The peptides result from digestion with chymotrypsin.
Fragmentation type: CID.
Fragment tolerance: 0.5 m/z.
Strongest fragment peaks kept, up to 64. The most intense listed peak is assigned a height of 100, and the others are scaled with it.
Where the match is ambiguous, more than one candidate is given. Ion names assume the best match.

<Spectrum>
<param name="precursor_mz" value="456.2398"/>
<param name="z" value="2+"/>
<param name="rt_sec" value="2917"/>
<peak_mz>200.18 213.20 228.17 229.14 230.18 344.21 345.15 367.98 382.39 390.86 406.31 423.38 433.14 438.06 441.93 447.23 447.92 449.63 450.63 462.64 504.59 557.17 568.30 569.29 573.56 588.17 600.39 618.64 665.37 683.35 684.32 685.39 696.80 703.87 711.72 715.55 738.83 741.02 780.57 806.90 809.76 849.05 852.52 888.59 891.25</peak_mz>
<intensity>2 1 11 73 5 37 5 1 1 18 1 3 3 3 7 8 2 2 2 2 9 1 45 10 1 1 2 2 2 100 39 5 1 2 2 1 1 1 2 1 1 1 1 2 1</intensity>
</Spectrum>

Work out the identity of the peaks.
a2	200.18
b2	228.17
y2	229.14
y3	344.21
b7²⁺	390.86
p-H2O²⁺	447.23
b5	568.30
b6	683.35
y6	684.32
y6+i	685.39
b7	780.57

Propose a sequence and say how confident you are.
1) RAPGWDPL - almost certain